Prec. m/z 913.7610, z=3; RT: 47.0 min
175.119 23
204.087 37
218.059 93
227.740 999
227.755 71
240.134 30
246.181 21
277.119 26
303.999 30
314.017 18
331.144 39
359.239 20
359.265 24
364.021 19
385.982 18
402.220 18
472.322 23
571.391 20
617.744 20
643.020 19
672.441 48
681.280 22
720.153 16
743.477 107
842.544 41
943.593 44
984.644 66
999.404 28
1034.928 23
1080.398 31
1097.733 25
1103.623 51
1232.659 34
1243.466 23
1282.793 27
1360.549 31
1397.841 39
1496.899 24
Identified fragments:
| m/z | ion |
|---|---|
| 175.12 | y1 +R |
| 359.24 | y3 +AL |
| 472.32 | y4 +L |
| 571.39 | y5 +V |
| 672.44 | y6 +T |
| 743.48 | y7 +A |
| 842.54 | y8 +V |
| 943.59 | y9 +T |
| 1103.62 | y10 +C[+57.0215] |
| 1232.66 | y11 +E |
| 1360.55 | b12 |
| 1080.40 | b10-H2O |
| 1243.47 | b11-H2O |
Proposed peptide: YNYHSDSSGSYVFEC[+57.0215]TVATVLALR
Conf.: 0.90
Could also be: n/a
Formula: C121H179N31O40S
Calculated mass: 2738.2646 Da
Error: -1.3 ppm
Intensity explained: 22%
Backbone bonds with an ion: 11 of 23
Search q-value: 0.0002
Order not fixed by the main ion series: Y1-V12, A22-L23
Probable second peptide in the scan: GC[+57.0215]IVDANLSVLNLVIVK (2+, m/z 914.02): b2 218.06, y2 246.18, b3 331.14, y3 359.27, y9 984.64, y10 1097.73, y13 1397.84, y14 1496.90

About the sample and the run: The peptides result from digestion with trypsin. Note that fragmentation was by HCD.